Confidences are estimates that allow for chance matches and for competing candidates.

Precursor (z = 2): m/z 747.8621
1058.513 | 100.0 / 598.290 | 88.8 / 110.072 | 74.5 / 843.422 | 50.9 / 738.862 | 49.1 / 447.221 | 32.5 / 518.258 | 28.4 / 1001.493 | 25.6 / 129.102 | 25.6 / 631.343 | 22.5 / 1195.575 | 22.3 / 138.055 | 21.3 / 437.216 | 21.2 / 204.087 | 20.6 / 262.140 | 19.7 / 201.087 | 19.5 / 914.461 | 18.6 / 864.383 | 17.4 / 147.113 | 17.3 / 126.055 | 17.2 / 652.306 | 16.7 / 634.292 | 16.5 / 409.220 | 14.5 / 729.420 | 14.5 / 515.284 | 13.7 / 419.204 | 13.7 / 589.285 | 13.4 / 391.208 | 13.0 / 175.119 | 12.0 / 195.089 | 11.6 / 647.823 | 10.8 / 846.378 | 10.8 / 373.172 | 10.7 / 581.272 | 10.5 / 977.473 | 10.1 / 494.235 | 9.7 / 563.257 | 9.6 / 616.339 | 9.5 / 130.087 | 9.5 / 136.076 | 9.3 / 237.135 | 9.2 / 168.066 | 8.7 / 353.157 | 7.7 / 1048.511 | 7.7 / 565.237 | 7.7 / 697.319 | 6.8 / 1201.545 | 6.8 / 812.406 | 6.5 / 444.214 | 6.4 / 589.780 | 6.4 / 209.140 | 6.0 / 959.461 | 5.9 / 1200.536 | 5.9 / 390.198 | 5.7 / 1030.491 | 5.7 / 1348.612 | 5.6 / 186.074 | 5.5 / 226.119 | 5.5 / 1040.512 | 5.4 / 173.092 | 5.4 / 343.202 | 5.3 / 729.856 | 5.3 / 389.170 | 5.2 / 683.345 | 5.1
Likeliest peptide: EAVHGSAPDIAGQDK
Assignment confidence: confident
Elemental formula: C62H99N19O24
Theoretical neutral mass: 1493.7110 Da
Precursor error: -0.9 ppm
Source protein: Isocitrate dehydrogenase [NAD] subunit 2, mitochondrial (IDH2, P28241)
Species: Saccharomyces cerevisiae
Precursor neutral mass: 1493.710 Da
Peaks accounted for: 110.072: H immonium, 129.102: y1-H2O, 130.087: y1-NH3, 147.113: y1, 173.092: a2, 195.089: int HG, 201.087: b2, 209.140: int VH-CO, 237.135: int VH, 262.140: y2, 353.157: int HGSA, 373.172: y3-NH3, 390.198: y3, 409.220: a4, 419.204: b4-H2O, 437.216: b4, 447.221: y4, 494.235: b5, 518.258: y5, 563.257: b6-H2O, 581.272: b6, 589.285: y12-H2O^2, 589.780: y12-NH3^2, 598.290: y12^2, 631.343: y6, 634.292: b7-H2O, 647.823: y13^2, 652.306: b7, 683.345: y14^2, 738.862: precursor-H2O^2, 843.422: y8, 846.378: b9-H2O, 864.383: b9, 914.461: y9, 959.461: b10-H2O, 977.473: b10, 1001.493: y10, 1030.491: b11-H2O, 1040.512: y11-H2O, 1048.511: b11, 1058.513: y11, 1195.575: y12, 1348.612: b14

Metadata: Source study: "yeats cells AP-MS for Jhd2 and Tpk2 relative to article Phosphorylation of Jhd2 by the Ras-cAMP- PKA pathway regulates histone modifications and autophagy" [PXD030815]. The sample derives from Saccharomyces cerevisiae. The sample: material: affinity-purified protein complexes from cell lysate; medium: YPD rich medium; time: grown to OD600 1.0; extract: anti-FLAG or IgG bead affinity purification, on-bead trypsin digest. Digestion protease: trypsin. The measurements used Q Exactive HF as the mass spectrometer and HCD for fragmentation.